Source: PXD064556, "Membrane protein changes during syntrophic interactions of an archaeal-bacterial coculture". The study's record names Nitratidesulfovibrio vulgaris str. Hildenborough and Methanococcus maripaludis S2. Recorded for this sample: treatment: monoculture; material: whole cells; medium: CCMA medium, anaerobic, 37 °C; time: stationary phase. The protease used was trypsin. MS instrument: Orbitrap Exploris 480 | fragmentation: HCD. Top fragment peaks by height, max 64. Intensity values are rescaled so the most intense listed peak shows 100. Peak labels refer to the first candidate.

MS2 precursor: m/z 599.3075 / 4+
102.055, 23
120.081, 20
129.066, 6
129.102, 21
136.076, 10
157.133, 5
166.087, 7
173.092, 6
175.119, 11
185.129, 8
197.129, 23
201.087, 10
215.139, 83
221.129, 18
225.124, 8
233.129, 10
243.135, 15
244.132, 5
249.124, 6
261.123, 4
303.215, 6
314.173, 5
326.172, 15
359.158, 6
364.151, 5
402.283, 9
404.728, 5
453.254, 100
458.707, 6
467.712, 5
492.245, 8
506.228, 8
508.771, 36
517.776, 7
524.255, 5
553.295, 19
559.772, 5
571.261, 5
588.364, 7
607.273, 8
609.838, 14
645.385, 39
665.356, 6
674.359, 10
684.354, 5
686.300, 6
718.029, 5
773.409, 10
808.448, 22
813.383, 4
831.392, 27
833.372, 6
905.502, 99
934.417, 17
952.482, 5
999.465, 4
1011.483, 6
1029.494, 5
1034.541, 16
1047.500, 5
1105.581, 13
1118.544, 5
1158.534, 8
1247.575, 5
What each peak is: {"175.119": "y1 +R", "303.215": "y2 +K", "402.283": "y3 +V", "588.364": "y4 +W", "645.385": "y5 +G", "808.448": "y6 +Y", "404.728": "y6(2+)", "905.502": "y7 +P", "453.254": "y7(2+)", "1034.541": "y8 +E", "517.776": "y8(2+)", "1105.581": "y9 +A", "553.295": "y9(2+)", "609.838": "y10(2+) +L", "674.359": "y11(2+) +E", "773.409": "y13(2+) +PT", "952.482": "y16(2+) +DKD", "684.354": "y17(3+) +F", "718.029": "y18(3+) +T", "243.135": "b2 +EI", "1047.500": "b9", "524.255": "b9(2+)", "508.771": "y8-H2O(2+)", "665.356": "y11-H2O(2+)", "225.124": "b2-H2O", "326.172": "b3-H2O", "831.392": "b7-H2O", "1029.494": "b9-H2O", "1158.534": "b10-H2O", "102.055": "a1", "215.139": "a2", "157.133": "internal LA-CO", "173.092": "internal AE-CO", "185.129": "internal LA", "201.087": "internal AE", "221.129": "internal TF-CO", "233.129": "internal PY-CO", "244.132": "internal DK", "249.124": "internal TF", "261.123": "internal PY", "314.173": "internal ELA", "359.158": "internal DKD", "364.151": "internal TFD", "492.245": "internal TFDK", "506.228": "internal FDKD", "120.081": "immonium F", "136.076": "immonium Y"}
Best hit: EITFDKDPTELAEPYGWVKR, 99%
Molecular formula: C110H164N26O34
Calculated mass: 2393.1903 Da
Mass error: +4.4 ppm
Taxon: Methanococcus maripaludis
Observed mass: 2393.201 Da
Stretches of unproven order: E1-I2, D5-D7, P8-T9